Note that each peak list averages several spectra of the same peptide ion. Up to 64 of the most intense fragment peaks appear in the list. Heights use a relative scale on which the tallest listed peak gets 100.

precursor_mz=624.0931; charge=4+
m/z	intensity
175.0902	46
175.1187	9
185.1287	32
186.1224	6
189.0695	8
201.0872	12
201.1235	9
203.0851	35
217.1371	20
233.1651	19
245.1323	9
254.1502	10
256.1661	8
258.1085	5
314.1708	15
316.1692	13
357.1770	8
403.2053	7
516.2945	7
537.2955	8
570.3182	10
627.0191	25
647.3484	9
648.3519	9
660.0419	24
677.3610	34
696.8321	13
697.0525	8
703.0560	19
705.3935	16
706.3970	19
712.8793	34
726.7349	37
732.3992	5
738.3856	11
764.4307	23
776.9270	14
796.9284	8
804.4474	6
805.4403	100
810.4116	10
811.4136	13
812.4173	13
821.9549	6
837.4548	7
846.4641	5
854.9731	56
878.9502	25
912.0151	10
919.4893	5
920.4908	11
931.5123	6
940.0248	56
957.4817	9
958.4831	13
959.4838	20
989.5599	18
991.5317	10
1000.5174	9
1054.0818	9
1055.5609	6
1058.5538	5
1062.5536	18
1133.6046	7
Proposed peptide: AMLAEVGLVGKAPGRYNLHLGGNR
Chance of being right: 0.99
Bond coverage: 12 of 23
Assigned peaks: 175.12 [y1]; 403.21 [y4]; 516.29 [y5]; 677.36 [y12++]; 712.88 [y13++]; 776.93 [y14++]; 805.44 [y15++]; 537.30 [y15+++]; 854.97 [y16++]; 570.32 [y16+++]; 940.02 [y18++]; 627.02 [y18+++]; 1054.08 [y20++]; 703.06 [y20+++]; 726.73 [y21+++]; 764.43 [y22+++]; 203.09 [b2]; 316.17 [b3]; 796.93 [y15-NH3++]; 846.46 [y16-NH3++]; 931.51 [y18-NH3++]; 175.09 [a2]; 185.13 [LA internal]; 186.12 [GK internal]; 201.09 [AE internal]; 217.14 [ML-CO internal]; 245.13 [ML internal]; 314.17 [LAE internal]; 357.18 [AEVG internal]

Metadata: The sample is from Escherichia coli. Fragmentation technique: HCD.